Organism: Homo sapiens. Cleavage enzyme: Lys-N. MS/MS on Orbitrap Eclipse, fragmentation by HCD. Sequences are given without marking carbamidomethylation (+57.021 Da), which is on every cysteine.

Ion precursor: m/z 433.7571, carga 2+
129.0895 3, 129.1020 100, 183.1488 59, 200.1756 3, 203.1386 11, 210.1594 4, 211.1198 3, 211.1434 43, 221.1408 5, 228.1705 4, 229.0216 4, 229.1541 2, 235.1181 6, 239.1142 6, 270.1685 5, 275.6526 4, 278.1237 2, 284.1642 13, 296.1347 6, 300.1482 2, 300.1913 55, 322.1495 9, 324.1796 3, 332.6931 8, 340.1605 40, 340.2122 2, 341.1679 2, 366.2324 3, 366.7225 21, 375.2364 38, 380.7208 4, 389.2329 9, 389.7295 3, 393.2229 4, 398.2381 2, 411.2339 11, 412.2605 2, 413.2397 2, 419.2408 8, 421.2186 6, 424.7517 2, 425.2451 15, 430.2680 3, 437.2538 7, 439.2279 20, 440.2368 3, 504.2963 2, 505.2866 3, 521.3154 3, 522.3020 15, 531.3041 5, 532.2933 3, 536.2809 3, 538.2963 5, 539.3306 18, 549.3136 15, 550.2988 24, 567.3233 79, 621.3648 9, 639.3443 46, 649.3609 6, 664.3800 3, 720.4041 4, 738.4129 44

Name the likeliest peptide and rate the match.
KVTTHPLA
Est. probability: 99%

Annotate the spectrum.
a2 (200.1756); y2 (203.1386); b2-H2O (210.1594); internal TH-CO (211.1198); b2-NH3 (211.1434); b2 (228.1705); internal HP (235.1181); internal TH (239.1142); b5-NH3^2+ (275.6526); b5^2+ (284.1642); y3 (300.1913); internal TTH-H2O (322.1495); b6-NH3^2+ (324.1796); b6^2+ (332.6931); internal TTH (340.1605); b7-NH3^2+ (380.7208); b7^2+ (389.2329); b4-NH3 (413.2397); y4-H2O (419.2408); parent-H2O^2+ (424.7517); parent-NH3^2+ (425.2451); b4 (430.2680); y4 (437.2538); internal VTTH (439.2279); y5 (538.2963); a5 (539.3306); b5-H2O (549.3136); b5-NH3 (550.2988); b5 (567.3233); y6 (639.3443); b6 (664.3800); y7-H2O (720.4041); y7 (738.4129)

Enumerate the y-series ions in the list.
y2, y3, y4, y5, y6 and y7.